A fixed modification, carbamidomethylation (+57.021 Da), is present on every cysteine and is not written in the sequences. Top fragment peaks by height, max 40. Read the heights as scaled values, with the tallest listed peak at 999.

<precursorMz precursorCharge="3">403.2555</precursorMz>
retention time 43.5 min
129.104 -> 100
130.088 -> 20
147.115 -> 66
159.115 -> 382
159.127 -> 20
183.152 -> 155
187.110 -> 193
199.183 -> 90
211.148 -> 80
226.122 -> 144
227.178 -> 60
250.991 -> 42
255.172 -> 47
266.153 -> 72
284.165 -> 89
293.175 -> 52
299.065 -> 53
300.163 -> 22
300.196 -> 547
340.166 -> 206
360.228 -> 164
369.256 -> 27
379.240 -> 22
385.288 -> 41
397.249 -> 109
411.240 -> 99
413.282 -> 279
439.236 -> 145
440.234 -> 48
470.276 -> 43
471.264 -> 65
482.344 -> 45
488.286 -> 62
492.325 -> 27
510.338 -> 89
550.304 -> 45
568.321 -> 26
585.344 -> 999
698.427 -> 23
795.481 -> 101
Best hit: SVILPLPQNVK (0.99)
Modified residues: none | Formula: C56H98N14O15 | Precursor error: +9.1 ppm | Bond coverage: 8 of 10 | Protein's organism: Homo sapiens | Residues whose order the peaks leave open: S1-V2, N9-V10
Annotation:
y5 585.34
b3 300.20
a2 159.12
b4 413.28
PQN internal 340.17
b2 187.11
y3 360.23
LP-CO internal 183.15
PQNV internal 439.24
PQ internal 226.12
precursor-H2O^3+ 397.25
y7 795.48
y1-H2O 129.10
IL-CO internal 199.18
b5 510.34
LP internal 211.15
y1 147.12
y4-NH3 471.26
y4 488.29
IL internal 227.18
y5^2+ 293.18
a5 482.34
PLPQN internal 550.30
y4-H2O 470.28
a4 385.29
b5-H2O 492.33
y5-NH3 568.32
y6 698.43
y1-NH3 130.09

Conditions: Taxon: Homo sapiens. Cleaved with trypsin. MS2 fragmentation method: HCD.